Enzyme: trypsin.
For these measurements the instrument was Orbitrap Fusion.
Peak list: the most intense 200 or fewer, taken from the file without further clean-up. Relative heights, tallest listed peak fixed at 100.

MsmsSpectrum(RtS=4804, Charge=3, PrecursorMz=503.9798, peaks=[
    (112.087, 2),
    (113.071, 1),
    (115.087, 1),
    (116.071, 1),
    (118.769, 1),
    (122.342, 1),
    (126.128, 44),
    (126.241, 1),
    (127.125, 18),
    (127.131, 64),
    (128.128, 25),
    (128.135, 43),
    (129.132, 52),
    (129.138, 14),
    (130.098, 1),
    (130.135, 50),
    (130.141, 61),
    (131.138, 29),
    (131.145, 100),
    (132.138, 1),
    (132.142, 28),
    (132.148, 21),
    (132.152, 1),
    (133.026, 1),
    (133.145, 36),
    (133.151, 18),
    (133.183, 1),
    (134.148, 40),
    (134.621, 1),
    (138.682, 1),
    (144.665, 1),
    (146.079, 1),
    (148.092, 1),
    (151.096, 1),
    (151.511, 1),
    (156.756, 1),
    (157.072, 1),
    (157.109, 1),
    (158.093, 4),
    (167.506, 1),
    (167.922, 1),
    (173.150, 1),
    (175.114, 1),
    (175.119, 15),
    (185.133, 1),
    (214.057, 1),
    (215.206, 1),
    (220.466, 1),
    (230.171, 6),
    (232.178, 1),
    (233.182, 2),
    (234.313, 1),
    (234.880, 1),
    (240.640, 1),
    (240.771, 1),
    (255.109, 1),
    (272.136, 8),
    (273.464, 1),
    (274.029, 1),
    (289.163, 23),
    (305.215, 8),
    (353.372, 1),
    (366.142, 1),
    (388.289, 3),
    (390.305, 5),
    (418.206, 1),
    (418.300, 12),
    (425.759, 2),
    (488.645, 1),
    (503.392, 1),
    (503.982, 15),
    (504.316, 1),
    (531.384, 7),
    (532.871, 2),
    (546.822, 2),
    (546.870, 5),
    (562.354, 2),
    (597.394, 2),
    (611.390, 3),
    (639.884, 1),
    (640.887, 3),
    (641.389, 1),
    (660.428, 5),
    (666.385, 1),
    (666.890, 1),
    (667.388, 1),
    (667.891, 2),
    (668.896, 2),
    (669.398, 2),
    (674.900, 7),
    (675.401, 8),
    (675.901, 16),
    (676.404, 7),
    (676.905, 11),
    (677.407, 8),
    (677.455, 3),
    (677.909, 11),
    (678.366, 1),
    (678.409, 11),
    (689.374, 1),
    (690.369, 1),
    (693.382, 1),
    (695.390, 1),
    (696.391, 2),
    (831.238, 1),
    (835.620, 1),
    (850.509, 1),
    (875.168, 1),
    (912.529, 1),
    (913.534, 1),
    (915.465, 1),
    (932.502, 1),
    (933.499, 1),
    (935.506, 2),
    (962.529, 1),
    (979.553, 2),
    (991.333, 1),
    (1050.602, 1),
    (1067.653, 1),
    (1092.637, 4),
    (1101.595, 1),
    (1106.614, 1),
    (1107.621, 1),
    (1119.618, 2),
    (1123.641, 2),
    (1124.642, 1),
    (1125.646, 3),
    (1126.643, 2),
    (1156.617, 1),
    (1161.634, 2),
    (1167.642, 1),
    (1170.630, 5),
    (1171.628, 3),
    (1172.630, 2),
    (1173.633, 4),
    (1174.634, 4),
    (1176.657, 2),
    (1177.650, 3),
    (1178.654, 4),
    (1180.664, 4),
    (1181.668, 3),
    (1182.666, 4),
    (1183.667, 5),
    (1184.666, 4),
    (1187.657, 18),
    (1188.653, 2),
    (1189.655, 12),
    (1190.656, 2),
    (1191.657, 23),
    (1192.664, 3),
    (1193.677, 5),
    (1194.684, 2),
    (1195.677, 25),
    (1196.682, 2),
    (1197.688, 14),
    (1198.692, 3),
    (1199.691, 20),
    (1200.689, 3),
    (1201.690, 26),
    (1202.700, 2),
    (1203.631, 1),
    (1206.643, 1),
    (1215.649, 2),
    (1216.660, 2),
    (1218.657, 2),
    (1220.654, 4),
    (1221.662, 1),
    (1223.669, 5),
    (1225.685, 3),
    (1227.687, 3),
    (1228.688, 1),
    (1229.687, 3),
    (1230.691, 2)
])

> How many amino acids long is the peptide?
The peptide has 7 residues.

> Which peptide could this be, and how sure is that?
(+304.21)-LLEK(+304.21)ENR
Confidence: 99%

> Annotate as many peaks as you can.
* 175.119 = y1
* 289.163 = y2
* 418.206 = y3
* 850.509 = y4
* 425.759 = y4 2+
* 979.553 = y5
* 1092.637 = y6
* 546.822 = y6 2+
* 418.300 = b1
* 531.384 = b2
* 660.428 = b3
* 546.870 = b4 2+
* 611.390 = b5 2+
* 157.109 = y1-H2O
* 158.093 = y1-NH3
* 272.136 = y2-NH3
* 962.529 = y5-NH3
* 390.305 = a1
* 503.982 = precursor 3+
* 112.087 = Imm-R-NH3
* 305.215 = cleaved tag
* 126.128 = reporter ion
* 127.125 = reporter ion
* 127.131 = reporter ion
* 128.128 = reporter ion
* 128.135 = reporter ion
* 129.132 = reporter ion
* 129.138 = reporter ion
* 130.135 = reporter ion
* 130.141 = reporter ion
* 131.138 = reporter ion
* 131.145 = reporter ion
* 132.138 = reporter ion
* 132.142 = reporter ion
* 132.148 = reporter ion
* 132.152 = reporter ion
* 133.145 = reporter ion
* 133.151 = reporter ion
* 134.148 = reporter ion
* 504.316 = precursor 3+ isotope

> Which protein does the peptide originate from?
Gamma-aminobutyric acid type B receptor subunit 1 (Gabbr1, Q9WV18), residues 889 to 895.